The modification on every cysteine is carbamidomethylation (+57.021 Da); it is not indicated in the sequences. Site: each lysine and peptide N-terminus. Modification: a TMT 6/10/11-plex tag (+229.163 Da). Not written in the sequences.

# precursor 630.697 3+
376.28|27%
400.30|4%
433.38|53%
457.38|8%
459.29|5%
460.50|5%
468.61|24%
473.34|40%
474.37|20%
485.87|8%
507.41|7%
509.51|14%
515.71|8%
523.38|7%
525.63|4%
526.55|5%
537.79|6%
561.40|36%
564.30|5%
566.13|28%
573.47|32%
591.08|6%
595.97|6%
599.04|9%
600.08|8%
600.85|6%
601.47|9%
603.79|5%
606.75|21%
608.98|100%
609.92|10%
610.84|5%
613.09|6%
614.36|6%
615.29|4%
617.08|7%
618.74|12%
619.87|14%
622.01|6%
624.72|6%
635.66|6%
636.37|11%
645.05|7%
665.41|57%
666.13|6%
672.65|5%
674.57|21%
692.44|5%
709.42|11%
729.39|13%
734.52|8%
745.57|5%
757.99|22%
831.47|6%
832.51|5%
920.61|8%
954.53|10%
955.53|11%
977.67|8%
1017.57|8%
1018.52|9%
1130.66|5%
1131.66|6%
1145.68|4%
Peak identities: 376.28 = y(1) +K | 433.38 = y(2) +G | 561.40 = y(3) +Q | 674.57 = y(4) +L | 745.57 = y(5) +A | 457.38 = y(7)++ +PA | 485.87 = y(8)++ +G | 734.52 = b(4) | 920.61 = b(6) +GE | 977.67 = b(7) +G | 537.79 = b(8)++ +P | 1145.68 = b(9) +A | 573.47 = b(9)++ | 608.98 = b(10)++ +A | 665.41 = b(11)++ +L | 729.39 = b(12)++ +Q | 757.99 = b(13)++ +G
Proposed sequence: YIEVGEGPAALQGK
Certainty: 99%
Not ruled out: n/a
Chemical formula: C80[13C]8H142N18[15N]2O25 | Calculated mass: 1889.0664 Da | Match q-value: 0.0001 | Protein: Rho GTPase-activating protein 32 (ARHGAP32, A7KAX9) | Species: Homo sapiens

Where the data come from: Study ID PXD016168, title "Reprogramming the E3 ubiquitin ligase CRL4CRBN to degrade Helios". The material is from Homo sapiens. The sample: run type: fraction series; strain: Jurkat; material: cells; health: T-cell acute lymphoblastic leukemia cell line; time: 4 hours; tmt channels: vehicle (DMSO) x3, ALV1 1 µM, ALV2 1 µM; fraction: 12. The enzyme used for digestion was trypsin. Measured on Orbitrap Fusion Lumos (CID). Low-resolution MS/MS; allow 0.5 m/z on fragment masses.